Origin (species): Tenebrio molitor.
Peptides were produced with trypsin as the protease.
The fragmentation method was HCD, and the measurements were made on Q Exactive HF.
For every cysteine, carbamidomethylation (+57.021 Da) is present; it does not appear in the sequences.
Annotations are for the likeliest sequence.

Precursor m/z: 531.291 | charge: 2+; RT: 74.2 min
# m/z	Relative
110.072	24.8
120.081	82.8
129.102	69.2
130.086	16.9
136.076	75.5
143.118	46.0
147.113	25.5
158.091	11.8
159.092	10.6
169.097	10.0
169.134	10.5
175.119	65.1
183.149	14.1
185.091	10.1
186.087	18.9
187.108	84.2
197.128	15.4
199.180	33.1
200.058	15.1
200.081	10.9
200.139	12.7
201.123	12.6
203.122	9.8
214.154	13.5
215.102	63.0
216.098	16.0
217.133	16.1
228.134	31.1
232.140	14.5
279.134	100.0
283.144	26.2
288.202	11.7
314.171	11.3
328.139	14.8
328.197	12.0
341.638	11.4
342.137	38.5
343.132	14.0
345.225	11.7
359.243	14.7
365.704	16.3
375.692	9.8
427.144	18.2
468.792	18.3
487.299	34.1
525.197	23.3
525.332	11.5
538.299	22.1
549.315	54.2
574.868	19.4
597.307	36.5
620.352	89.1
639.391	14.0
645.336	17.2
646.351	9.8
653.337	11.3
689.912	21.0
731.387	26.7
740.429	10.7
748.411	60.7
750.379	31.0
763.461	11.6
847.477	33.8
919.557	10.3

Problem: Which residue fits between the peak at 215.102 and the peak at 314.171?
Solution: The gap comes to 99.069. The residue that fits is valine (V), residue mass 99.068.

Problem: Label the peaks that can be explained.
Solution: immonium F 120.081; y1-NH3 158.091; y1 175.119; a2 187.108; b2 215.102; y2 232.140; b3 314.171; y3-NH3 328.197; y3 345.225; y5 549.315; y6 620.352; y7-NH3 731.387; y7 748.411; y8 847.477

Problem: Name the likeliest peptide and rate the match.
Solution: DVVQAGFLGR (99%)

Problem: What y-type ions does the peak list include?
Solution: y1, y2, y3, y5, y6, y7 and y8.

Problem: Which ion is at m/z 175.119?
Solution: Peak m/z 175.119 -> y1: the last residue (R), charge 1+.

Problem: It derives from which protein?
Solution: Enoyl-CoA hydratase (GEV33_006393, A0A8J6LEB6), residues 353 to 362.